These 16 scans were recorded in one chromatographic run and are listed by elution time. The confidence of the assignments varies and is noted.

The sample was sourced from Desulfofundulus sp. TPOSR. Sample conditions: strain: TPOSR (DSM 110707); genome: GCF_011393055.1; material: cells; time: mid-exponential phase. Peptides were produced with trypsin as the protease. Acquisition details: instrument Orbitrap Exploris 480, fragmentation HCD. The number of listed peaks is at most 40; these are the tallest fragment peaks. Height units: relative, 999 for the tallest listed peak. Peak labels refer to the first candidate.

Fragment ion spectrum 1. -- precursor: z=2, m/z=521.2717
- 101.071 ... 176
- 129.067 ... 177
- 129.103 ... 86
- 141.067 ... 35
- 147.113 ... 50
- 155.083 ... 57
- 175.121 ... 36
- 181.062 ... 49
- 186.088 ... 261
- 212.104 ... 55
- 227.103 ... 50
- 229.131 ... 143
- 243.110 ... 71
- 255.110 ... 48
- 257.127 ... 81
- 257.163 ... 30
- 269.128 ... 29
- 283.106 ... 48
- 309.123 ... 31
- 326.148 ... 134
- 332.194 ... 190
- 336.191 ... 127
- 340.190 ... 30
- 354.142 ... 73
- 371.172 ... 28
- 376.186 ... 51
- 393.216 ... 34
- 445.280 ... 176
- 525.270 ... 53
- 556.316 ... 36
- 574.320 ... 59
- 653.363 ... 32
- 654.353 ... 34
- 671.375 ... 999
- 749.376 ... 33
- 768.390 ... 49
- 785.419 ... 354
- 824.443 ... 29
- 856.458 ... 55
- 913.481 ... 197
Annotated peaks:
147.11	y(1)+ +K
332.19	y(3)+ +GQ
445.28	y(4)+ +I
574.32	y(5)+ +E
671.38	y(6)+ +P
336.19	y(6)++
785.42	y(7)+ +N
393.22	y(7)++
856.46	y(8)+ +A
913.48	y(9)+ +G
129.07	b(2)+ +GA
186.09	b(3)+ +G
257.13	b(4)+ +A
371.17	b(5)+ +N
129.10	y(1)-H2O+
257.16	y(2)-H2O+
556.32	y(5)-H2O+
653.36	y(6)-H2O+
654.35	y(6)-NH3+
768.39	y(7)-NH3+
354.14	b(5)-NH3+
101.07	a(2)+
229.13	a(4)+
212.10	int. NP
227.10	int. PE
243.11	int. GAN
340.19	int. PEI
525.27	int. PEIGQ
Rank 1: GAGANPEIGQK [99%]
Molecular formula: C43H72N14O16
Precursor mass error: +3.6 ppm
Intensity explained: 86%
Order taken from the database: G1-A2, G9-Q10

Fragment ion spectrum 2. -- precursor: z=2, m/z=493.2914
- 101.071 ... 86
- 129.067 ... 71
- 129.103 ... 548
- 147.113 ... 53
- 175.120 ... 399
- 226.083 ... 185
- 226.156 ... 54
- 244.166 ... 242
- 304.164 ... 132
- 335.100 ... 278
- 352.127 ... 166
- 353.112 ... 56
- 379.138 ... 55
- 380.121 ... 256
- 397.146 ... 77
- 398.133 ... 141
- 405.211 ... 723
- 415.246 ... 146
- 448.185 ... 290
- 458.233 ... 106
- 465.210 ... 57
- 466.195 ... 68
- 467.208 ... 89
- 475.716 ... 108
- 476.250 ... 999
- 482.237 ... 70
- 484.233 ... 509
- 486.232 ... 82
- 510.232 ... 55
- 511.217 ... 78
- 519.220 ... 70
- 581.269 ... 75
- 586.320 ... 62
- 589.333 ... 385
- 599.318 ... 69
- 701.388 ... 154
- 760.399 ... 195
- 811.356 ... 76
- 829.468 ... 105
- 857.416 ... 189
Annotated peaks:
147.11	y(1)+ +K
244.17	y(2)+ +P
701.39	y(6)+
829.47	y(7)+ +K
415.25	y(7)++
226.16	y(2)-H2O+
129.10	a(2)+
101.07	immonium Q
Rank 1: GVKQDLTPK [75%]

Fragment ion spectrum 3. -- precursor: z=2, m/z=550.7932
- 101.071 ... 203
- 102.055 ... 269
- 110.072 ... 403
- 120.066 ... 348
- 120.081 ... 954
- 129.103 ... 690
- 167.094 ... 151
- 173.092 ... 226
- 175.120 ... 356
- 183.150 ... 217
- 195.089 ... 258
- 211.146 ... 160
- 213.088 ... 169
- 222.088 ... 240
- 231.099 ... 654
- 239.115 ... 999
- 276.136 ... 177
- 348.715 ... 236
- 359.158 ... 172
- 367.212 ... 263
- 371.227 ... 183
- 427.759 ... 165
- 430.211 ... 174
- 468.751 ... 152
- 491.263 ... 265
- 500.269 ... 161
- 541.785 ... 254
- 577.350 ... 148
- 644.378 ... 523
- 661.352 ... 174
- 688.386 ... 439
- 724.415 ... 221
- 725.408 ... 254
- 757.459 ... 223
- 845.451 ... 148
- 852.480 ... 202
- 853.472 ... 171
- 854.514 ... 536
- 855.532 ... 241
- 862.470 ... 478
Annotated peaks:
120.07	y(1)+ +T
862.47	y(7)+
500.27	y(8)++ +H
239.12	b(2)+ +TH
367.21	b(3)+ +K
577.35	b(5)+ +PL
724.42	b(6)+ +F
852.48	b(7)+ +Q
491.26	b(8)++ +E
102.06	y(1)-H2O+
231.10	y(2)-H2O+
359.16	y(3)-H2O+
845.45	y(7)-NH3+
541.79	precursor-H2O++
183.15	int. PL-CO
211.15	int. PL
276.14	int. FQ
101.07	immonium Q
110.07	immonium H
120.08	immonium F
Rank 1: THKPLFQET [99%]
Molecular formula: C50H77N13O15
Precursor mass error: +5.1 ppm
Intensity explained: 55%
Order taken from the database: P4-L5

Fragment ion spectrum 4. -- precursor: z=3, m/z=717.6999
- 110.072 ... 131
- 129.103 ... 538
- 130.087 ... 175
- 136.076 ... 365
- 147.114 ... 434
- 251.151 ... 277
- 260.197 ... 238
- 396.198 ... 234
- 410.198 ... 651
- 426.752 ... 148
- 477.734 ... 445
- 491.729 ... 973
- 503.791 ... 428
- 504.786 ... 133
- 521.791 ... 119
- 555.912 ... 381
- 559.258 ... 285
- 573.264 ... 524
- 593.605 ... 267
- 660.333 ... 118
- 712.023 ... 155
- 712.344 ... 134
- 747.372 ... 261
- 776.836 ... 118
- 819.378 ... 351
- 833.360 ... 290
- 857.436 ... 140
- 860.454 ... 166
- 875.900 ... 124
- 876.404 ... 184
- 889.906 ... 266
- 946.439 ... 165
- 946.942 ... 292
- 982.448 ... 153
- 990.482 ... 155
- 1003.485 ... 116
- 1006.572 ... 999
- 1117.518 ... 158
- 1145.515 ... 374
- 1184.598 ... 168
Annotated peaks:
147.11	y(1)+ +K
260.20	y(2)+ +I
426.75	y(7)++
1006.57	y(9)+ +PG
503.79	y(9)++
660.33	y(16)+++
819.38	b(7)+
410.20	b(7)++
982.45	b(8)+ +Y
491.73	b(8)++
1145.52	b(9)+ +Y
573.26	b(9)++
833.36	b(14)++
889.91	b(15)++ +L
946.44	b(16)++ +L
129.10	y(1)-H2O+
130.09	y(1)-NH3+
1117.52	a(9)+
712.02	precursor-NH3+++
110.07	immonium H
136.08	immonium Y
946.94	b(16)++ M+1
Rank 1: ATHDRTHYYPGHDNLLIK [90%]
Molecular formula: C96H143N29O28
Precursor mass error: +5.6 ppm
Intensity explained: 68%
Protein match: NADPH-dependent 2,4-dienoyl-CoA reductase, sulfur reductase (SAMN02745219_01747, A0A1M6GIJ0)
Protein positions: 368-385
Order taken from the database: A1-T2, H3-H7, P10-G11, H12-N14

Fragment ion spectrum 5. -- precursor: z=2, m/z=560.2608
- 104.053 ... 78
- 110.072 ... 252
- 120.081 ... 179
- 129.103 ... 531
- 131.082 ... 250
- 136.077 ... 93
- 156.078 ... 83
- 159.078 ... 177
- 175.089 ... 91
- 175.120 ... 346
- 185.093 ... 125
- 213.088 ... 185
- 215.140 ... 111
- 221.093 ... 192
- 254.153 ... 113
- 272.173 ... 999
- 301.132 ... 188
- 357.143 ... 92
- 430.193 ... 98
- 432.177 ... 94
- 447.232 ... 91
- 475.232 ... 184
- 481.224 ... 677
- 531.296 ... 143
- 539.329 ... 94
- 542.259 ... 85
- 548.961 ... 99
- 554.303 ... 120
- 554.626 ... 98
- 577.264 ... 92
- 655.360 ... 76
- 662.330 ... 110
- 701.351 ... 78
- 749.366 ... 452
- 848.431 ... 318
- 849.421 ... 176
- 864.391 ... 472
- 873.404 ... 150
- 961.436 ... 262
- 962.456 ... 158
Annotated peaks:
175.12	y(1)+ +R
531.30	y(4)+ +QLD
662.33	y(5)+ +M
749.37	y(6)+ +S
864.39	y(7)+ +D
961.44	y(8)+ +P
481.22	y(8)++
159.08	b(2)+ +SA
131.08	a(2)+
104.05	immonium M
Rank 1: SAPDSMQLDR [99%]
Molecular formula: C44H74N14O18S
Precursor mass error: +3.9 ppm
Intensity explained: 36%
Protein match: Phosphoenolpyruvate-protein phosphotransferase (SAMN02745219_02478, A0A1M6J0X3)
Protein positions: 163-172
Order taken from the database: S1-A2, Q7-D9

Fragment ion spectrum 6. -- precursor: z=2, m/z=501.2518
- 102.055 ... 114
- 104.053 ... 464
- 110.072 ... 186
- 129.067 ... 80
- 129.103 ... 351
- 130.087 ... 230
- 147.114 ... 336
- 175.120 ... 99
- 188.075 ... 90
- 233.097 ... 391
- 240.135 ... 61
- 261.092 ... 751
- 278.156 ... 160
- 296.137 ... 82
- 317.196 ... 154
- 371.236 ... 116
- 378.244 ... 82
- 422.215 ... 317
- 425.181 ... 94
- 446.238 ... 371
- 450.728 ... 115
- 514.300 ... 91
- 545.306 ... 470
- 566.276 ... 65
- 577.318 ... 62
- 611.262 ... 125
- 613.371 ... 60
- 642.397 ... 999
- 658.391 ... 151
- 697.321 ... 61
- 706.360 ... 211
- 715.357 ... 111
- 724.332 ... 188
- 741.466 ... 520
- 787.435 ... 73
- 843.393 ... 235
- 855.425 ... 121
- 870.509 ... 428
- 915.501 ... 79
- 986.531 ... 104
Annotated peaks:
147.11	y(1)+ +K
278.16	y(2)+ +M
577.32	y(4)+ +WL
706.36	y(5)+ +E
422.22	y(6)++ +H
450.73	y(7)++ +G
296.14	b(3)+ +TGH
425.18	b(4)+ +E
611.26	b(5)+ +W
724.33	b(6)+ +L
129.10	y(1)-H2O+
130.09	y(1)-NH3+
566.28	int. HEWL
102.06	immonium E
104.05	immonium M
110.07	immonium H
Rank 1: TGHEWLMK [99%]
Molecular formula: C45H68N12O12S
Precursor mass error: +9.0 ppm
Intensity explained: 35%
Order taken from the database: none

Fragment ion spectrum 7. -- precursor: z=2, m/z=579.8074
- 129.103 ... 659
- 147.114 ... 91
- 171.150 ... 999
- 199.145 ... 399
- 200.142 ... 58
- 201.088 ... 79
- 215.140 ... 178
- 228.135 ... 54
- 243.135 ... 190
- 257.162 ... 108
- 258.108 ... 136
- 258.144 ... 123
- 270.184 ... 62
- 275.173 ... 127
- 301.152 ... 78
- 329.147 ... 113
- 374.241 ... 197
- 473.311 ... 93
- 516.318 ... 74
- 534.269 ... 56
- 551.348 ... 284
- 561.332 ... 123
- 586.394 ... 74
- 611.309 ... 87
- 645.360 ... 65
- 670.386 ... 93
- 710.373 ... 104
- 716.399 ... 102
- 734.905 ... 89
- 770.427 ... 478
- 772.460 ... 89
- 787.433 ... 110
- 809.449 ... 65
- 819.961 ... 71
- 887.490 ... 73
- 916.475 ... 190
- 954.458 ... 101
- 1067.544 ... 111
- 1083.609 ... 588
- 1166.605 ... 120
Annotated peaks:
147.11	y(1)+ +K
374.24	y(4)+ +GLG
516.32	y(6)+ +AA
645.36	y(7)+ +E
716.40	y(8)+ +A
787.43	y(9)+ +A
916.48	y(10)+ +E
243.14	b(2)+ +LE
129.10	y(1)-H2O+
215.14	a(2)+
Rank 1: LEEAAEAAGLGK [99%]
Molecular formula: C49H83N13O19
Precursor mass error: +6.4 ppm
Intensity explained: 27%
Order taken from the database: L1-E2, G9-G11

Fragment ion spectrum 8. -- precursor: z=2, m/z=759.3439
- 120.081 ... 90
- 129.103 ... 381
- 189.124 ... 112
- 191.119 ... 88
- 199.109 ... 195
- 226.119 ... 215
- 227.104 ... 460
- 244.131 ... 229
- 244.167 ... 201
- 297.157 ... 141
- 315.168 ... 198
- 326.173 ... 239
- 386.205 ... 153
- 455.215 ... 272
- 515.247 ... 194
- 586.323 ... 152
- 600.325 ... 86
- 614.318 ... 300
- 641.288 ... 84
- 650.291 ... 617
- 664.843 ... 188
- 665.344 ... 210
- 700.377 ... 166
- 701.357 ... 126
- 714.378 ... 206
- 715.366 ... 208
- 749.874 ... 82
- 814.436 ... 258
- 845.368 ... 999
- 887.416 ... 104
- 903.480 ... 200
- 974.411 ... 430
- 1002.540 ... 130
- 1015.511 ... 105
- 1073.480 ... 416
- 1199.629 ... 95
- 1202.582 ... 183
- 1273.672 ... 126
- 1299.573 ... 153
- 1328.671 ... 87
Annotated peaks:
845.37	y(7)+
974.41	y(8)+ +E
1073.48	y(9)+ +V
1299.57	y(11)+ +PE
650.29	y(11)++
641.29	y(11)-H2O++
191.12	a(2)+
326.17	int. PEV
455.22	int. PEVE
120.08	immonium F
Rank 1: FAPEVEPEDEEAR [85%]
Molecular formula: C65H96N16O26
Precursor mass error: +3.3 ppm
Intensity explained: 38%
Protein match: Glutamate--tRNA ligase (gltX, A0A1M6G3F8)
Protein positions: 385-397
Order taken from the database: F1-A2, P3-E4, P7-R13

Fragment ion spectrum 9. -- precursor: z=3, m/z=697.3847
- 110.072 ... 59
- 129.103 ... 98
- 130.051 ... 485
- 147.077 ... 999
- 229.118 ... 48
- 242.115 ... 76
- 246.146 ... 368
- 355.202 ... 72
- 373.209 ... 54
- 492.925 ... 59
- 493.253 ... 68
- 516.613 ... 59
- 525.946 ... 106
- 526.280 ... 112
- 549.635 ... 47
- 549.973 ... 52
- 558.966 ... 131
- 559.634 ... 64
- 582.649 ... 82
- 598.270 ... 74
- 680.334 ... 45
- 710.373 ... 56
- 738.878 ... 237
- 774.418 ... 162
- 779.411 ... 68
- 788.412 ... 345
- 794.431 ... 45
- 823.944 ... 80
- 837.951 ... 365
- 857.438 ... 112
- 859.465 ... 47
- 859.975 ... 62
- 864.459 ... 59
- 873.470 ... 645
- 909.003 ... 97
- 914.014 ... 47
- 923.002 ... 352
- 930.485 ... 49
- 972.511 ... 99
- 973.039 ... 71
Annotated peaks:
147.08	y(1)+ +Q
246.15	y(2)+ +V
859.47	y(16)++
373.21	b(4)+
710.37	b(13)++
738.88	b(14)++ +G
788.41	b(15)++ +V
837.95	b(16)++ +V
873.47	b(17)++ +A
923.00	b(18)++ +V
130.05	y(1)-NH3+
229.12	y(2)-NH3+
242.12	b(3)-H2O+
355.20	b(4)-H2O+
779.41	b(15)-H2O++
864.46	b(17)-H2O++
110.07	immonium H
Rank 1: ASTILSKDHLESHGVVAVVQ [90%]
Molecular formula: C91H152N26O30
Precursor mass error: +7.4 ppm
Intensity explained: 70%
Protein match: Heterodisulfide reductase subunit A (SAMN02745219_00967, A0A1M6DM15)
Protein positions: 903-922
Order taken from the database: A1-I4, L5-H13

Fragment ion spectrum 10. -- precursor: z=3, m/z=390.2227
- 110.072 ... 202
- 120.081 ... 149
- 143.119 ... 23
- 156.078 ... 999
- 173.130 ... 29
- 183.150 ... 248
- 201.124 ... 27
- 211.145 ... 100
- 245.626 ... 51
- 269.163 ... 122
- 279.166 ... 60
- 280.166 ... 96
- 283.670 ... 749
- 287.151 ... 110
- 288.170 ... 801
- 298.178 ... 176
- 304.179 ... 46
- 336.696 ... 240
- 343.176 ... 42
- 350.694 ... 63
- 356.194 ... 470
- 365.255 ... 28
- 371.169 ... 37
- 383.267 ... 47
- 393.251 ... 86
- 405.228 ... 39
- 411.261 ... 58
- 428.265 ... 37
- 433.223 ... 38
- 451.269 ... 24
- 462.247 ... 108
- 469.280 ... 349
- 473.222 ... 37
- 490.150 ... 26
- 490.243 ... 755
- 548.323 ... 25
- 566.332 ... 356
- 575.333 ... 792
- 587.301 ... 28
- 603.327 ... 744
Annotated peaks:
156.08	y(1)+ +H
269.16	y(2)+ +I
356.19	y(3)+ +S
469.28	y(4)+ +I
566.33	y(5)+ +P
283.67	y(5)++
304.18	b(2)+ +FR
433.22	b(3)+ +E
490.24	b(4)+ +G
245.63	b(4)++
603.33	b(5)+ +L
350.69	b(6)++ +P
451.27	y(4)-H2O+
548.32	y(5)-H2O+
287.15	b(2)-NH3+
473.22	b(4)-NH3+
405.23	a(3)+
462.25	a(4)+
575.33	a(5)+
173.13	int. IS-CO
183.15	int. LP-CO
201.12	int. IS
211.15	int. LP
280.17	int. PIS-H2O
298.18	int. PIS
343.18	int. REG
411.26	int. LPIS
110.07	immonium H
120.08	immonium F
Rank 1: FREGLPISIH [99%]
Molecular formula: C54H85N15O14
Precursor mass error: +5.3 ppm
Intensity explained: 83%
Order taken from the database: F1-R2

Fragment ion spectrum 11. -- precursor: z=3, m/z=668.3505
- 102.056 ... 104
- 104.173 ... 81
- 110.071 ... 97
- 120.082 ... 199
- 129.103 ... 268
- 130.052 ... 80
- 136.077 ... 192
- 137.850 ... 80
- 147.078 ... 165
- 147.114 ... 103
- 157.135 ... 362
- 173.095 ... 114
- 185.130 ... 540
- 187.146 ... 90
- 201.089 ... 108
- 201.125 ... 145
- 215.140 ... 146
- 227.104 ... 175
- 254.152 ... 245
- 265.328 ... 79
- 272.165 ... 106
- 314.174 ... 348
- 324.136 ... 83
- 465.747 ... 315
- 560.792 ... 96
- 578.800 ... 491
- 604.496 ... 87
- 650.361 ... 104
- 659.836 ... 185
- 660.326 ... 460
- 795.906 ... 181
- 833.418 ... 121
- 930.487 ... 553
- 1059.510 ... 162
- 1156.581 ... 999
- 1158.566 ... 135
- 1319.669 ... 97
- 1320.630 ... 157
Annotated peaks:
833.42	y(7)+
930.49	y(8)+ +P
465.75	y(8)++
1059.51	y(9)+ +E
1156.58	y(10)+ +P
578.80	y(10)++
660.33	y(11)++ +Y
795.91	y(14)++ +GTL
185.13	b(2)+ +IA
314.17	b(3)+ +E
157.14	a(2)+
187.15	int. TL-CO
201.09	int. AE
215.14	int. TL
227.10	int. PE
102.06	immonium E
136.08	immonium Y
Rank 1: IAEVGTLYPEPMAEAQKR [90%]
Molecular formula: C88H143N23O28S
Precursor mass error: +5.1 ppm
Intensity explained: 66%
Protein match: Nicotinate-nucleotide--dimethylbenzimidazole phosphoribosyltransferase (cobT, A0A1M6EZJ1)
Protein positions: 7-24
Order taken from the database: I1-A2, G5-L7, M12-R18

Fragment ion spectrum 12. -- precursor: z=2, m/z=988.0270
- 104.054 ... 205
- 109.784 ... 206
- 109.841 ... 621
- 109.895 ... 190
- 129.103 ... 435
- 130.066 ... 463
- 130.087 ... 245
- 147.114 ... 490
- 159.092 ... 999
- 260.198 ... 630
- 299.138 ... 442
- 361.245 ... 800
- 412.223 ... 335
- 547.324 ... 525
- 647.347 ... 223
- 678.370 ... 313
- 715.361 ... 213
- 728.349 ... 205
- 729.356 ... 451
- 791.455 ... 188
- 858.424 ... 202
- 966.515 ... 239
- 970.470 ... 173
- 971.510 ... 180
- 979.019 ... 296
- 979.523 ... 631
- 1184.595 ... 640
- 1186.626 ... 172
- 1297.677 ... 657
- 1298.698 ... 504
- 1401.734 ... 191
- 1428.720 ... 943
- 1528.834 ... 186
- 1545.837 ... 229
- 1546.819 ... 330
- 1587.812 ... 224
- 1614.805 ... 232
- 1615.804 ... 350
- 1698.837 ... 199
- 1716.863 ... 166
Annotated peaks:
147.11	y(1)+ +K
260.20	y(2)+ +I
361.25	y(3)+ +T
547.32	y(4)+ +W
678.37	y(5)+ +M
791.46	y(6)+ +I
1545.84	y(13)+
1184.60	b(12)+
1297.68	b(13)+ +I
1428.72	b(14)+ +M
1614.81	b(15)+ +W
858.42	b(16)++ +T
129.10	y(1)-H2O+
130.09	y(1)-NH3+
299.14	b(4)-H2O+
412.22	b(5)-H2O+
1698.84	b(16)-NH3+
979.02	precursor-H2O++
979.52	precursor-NH3++
104.05	immonium M
159.09	immonium W
1615.80	b(15)+ M+1
Rank 1: GASTIPLRGSEDIMWTIK [90%]
Molecular formula: C87H143N23O27S
Precursor mass error: +7.6 ppm
Intensity explained: 67%
Order taken from the database: G1-I5, P6-D12

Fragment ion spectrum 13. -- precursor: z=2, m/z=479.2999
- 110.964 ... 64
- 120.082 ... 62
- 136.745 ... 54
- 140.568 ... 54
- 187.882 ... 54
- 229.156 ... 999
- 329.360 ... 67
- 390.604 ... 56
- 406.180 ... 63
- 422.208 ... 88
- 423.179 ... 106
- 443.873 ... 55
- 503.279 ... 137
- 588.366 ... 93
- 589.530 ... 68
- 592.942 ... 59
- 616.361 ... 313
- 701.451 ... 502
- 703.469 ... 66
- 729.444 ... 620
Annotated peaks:
229.16	y(2)+ +PL
503.28	b(4)+
616.36	b(5)+ +I
729.44	b(6)+ +L
588.37	a(5)+
701.45	a(6)+
120.08	immonium F
Rank 1: RFQAILPL [65%]

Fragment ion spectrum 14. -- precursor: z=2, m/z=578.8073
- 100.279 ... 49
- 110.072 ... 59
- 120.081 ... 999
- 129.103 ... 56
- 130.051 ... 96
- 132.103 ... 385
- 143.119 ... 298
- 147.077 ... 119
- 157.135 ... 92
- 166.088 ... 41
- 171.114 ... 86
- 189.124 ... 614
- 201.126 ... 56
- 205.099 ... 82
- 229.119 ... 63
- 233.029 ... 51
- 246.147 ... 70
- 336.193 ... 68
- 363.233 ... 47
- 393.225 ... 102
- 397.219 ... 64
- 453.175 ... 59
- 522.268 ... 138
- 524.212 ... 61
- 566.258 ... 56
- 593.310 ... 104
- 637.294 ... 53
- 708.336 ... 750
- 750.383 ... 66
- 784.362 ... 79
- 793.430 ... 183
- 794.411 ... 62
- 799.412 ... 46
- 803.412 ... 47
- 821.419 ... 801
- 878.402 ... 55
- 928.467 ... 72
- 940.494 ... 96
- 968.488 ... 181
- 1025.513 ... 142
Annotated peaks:
132.10	y(1)+ +L
189.12	y(2)+ +G
336.19	y(3)+ +F
393.23	b(4)+
522.27	b(5)+ +E
593.31	b(6)+ +A
708.34	b(7)+ +D
821.42	b(8)+ +L
968.49	b(9)+ +F
1025.51	b(10)+ +G
171.11	y(2)-H2O+
803.41	b(8)-H2O+
157.14	a(2)+
793.43	a(8)+
940.49	a(9)+
201.13	int. DL-CO
205.10	int. FG
229.12	int. DL
453.18	int. HEAD
110.07	immonium H
120.08	immonium F
Rank 1: ALAHEADLFGL [99%]
Molecular formula: C53H81N13O16
Precursor mass error: +6.6 ppm
Intensity explained: 78%
Order taken from the database: A1-H4

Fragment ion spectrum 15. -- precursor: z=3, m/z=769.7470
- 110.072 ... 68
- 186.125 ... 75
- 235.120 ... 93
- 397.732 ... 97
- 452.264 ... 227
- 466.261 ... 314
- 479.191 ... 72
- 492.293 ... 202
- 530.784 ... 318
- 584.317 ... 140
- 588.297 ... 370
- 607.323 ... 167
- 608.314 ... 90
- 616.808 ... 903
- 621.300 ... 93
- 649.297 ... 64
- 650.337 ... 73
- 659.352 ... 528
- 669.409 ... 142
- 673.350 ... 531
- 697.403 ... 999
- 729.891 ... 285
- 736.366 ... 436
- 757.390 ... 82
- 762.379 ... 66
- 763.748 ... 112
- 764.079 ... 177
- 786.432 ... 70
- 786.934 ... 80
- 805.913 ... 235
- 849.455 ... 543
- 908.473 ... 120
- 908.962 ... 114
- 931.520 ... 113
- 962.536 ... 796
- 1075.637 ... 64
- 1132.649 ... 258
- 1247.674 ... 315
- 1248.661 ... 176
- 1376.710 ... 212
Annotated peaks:
492.29	y(4)+
607.32	y(5)+ +D
736.37	y(6)+ +E
849.46	y(7)+ +L
962.54	y(8)+ +L
1132.65	y(10)+ +GI
1247.67	y(11)+ +D
1376.71	y(12)+ +E
757.39	y(13)++ +H
805.91	y(14)++ +P
584.32	b(5)+
697.40	b(6)+ +I
397.73	b(7)++ +P
931.52	b(8)+ +H
466.26	b(8)++
530.78	b(9)++ +E
588.30	b(10)++ +D
616.81	b(11)++ +G
673.35	b(12)++ +I
729.89	b(13)++ +L
786.43	b(14)++ +L
908.47	b(16)++ +ED
186.13	a(2)+
669.41	a(6)+
763.75	precursor-H2O+++
764.08	precursor-NH3+++
235.12	int. PH
479.19	int. PHED
649.30	int. PHEDGI
110.07	immonium H
786.93	b(14)++ M+1
Rank 1: NVDRVIPHEDGILLEDIFGR [99%]
Molecular formula: C102H163N29O32
Precursor mass error: +7.5 ppm
Intensity explained: 85%
Protein match: Predicted RNA-binding protein (SAMN02745219_00572, A0A1M6C2Q7)
Protein positions: 20-39
Order taken from the database: N1-V5, I17-R20

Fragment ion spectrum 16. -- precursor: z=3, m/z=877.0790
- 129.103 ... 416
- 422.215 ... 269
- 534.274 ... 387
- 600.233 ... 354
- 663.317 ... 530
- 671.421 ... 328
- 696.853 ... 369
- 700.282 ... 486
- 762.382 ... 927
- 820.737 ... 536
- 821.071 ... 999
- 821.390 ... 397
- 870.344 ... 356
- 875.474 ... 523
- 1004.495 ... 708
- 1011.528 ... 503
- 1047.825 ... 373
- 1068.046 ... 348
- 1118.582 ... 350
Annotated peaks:
534.27	y(4)+
663.32	y(5)+ +E
762.38	y(6)+ +V
875.47	y(7)+ +L
1004.50	y(8)+ +E
870.34	b(7)+
600.23	b(10)++ +VDD
700.28	b(12)++ +AE
Rank 1: YM[+15.9949]NKADMVDDAELLELVEMEVR [45%]; or YMNKADM[+15.9949]VDDAELLELVEMEVR [45%]
Protein match: Elongation factor Tu (tuf, A0A1M6M036)
Protein positions: 134-155